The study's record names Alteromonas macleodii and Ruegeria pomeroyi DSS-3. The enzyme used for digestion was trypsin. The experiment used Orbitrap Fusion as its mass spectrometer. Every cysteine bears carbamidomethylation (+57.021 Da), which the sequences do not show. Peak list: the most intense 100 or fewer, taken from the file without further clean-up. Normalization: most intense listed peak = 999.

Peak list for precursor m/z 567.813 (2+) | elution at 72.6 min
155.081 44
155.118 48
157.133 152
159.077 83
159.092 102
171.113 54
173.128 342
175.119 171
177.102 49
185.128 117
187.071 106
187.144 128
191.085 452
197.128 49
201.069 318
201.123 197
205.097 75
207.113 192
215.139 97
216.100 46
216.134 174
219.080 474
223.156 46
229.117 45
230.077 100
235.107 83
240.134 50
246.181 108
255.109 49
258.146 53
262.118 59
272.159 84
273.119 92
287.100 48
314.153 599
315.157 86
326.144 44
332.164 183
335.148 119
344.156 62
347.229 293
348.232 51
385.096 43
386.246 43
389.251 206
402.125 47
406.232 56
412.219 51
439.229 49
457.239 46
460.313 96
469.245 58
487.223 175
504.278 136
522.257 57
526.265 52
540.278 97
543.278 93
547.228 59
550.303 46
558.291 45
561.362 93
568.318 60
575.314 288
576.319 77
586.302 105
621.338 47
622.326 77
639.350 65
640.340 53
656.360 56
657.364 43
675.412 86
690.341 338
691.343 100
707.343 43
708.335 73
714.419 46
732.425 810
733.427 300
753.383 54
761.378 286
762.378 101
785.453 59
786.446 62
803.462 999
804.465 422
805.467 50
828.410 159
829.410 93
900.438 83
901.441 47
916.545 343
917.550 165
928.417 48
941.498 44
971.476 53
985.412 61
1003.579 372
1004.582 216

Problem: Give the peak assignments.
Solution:
246.18,y_2
347.23,y_3
460.31,y_4
561.36,y_5
732.43,y_7
803.46,y_8
916.55,y_9
1003.58,y_10
219.08,b_2
332.16,b_3
714.42,y_7-H2O
785.45,y_8-H2O
201.07,b_2-H2O
314.15,b_3-H2O
191.09,a_2
157.13,LA-CO internal
173.13,SL-CO internal
185.13,LA internal
187.14,TL-CO internal
197.13,TL-H2O internal
201.12,SL internal
215.14,TL internal
216.10,NT internal
255.11,GNT-H2O internal
272.16,SLA internal
273.12,GNT internal
344.16,AGNT internal
315.16,b_3-H2O isotope
348.23,y_3 isotope
733.43,y_7 isotope
804.47,y_8 isotope
805.47,y_8 2nd isotope
917.55,y_9 isotope
1004.58,y_10 isotope

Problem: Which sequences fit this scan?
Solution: MSLAGNTLTVK 99%

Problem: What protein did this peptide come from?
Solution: DUF2147 domain-containing protein (SPO1159, Q5LU96, Ruegeria pomeroyi), residues 104 to 114.

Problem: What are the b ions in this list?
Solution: b2 and b3.

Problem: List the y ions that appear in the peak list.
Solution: y2, y3, y4, y5, y7, y8, y9 and y10.

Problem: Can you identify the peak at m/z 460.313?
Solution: The signal at m/z 460.313 corresponds to y_4, namely the last 4 residues (LTVK), charge 1+.